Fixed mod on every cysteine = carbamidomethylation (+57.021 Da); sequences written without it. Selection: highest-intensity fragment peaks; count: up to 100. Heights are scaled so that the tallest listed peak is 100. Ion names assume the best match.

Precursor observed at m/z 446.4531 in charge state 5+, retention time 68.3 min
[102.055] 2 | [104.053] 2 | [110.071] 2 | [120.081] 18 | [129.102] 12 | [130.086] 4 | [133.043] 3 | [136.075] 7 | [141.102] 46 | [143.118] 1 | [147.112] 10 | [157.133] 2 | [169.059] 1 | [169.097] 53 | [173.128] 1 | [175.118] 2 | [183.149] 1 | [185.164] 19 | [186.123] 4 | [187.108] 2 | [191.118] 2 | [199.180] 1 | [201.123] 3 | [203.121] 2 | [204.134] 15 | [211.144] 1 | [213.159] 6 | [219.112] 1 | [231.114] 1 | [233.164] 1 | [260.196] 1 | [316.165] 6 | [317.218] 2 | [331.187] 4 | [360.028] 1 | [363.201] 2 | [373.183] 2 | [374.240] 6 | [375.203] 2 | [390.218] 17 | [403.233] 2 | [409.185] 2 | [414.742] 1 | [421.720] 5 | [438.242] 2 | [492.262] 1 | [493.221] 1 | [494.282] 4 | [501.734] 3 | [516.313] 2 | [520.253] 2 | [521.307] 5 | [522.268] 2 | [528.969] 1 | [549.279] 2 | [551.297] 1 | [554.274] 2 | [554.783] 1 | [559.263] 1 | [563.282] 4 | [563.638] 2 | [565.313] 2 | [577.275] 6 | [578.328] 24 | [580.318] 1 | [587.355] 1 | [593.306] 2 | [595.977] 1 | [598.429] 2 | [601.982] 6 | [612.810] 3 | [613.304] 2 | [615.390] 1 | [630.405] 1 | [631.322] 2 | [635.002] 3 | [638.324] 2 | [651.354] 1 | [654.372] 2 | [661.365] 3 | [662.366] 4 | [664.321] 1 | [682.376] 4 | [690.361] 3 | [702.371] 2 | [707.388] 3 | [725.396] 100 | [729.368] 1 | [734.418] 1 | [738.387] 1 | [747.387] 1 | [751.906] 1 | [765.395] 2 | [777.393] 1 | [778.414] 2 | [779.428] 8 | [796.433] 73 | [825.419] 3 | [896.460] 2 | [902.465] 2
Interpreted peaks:
m/z 175.118: y1+ +R
m/z 580.318: y4+ +YNK
m/z 651.354: y5+ +A
m/z 738.387: y6+ +S
m/z 825.419: y7+ +S
m/z 896.460: y8+ +A
m/z 638.324: y11++ +HEL
m/z 702.371: y12++ +K
m/z 751.906: y13++ +V
m/z 563.638: y15+++ +SV
m/z 902.465: y16++ +D
m/z 601.982: y16+++
m/z 635.002: y17+++ +V
m/z 213.159: b2+ +LV
m/z 185.164: a2+
m/z 102.055: imm(E)
m/z 110.071: imm(H)
m/z 136.075: imm(Y)
Sequence: LVLVDSVVKHELASSAYNKR, probability 0.90
PTMs: none
Elemental formula: C99H166N28O30
Calculated monoisotopic mass: 2227.2325 Da
Mass error: -1.5 ppm
Share of listed intensity explained: 11%
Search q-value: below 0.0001
Measured neutral mass: 2227.229 Da

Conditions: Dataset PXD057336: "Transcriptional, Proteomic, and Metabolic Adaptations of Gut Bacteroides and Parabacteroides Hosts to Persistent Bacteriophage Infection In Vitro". Protease for the digest: trypsin. The mass spectrometer used was Orbitrap Exploris 480, with HCD as the fragmentation method.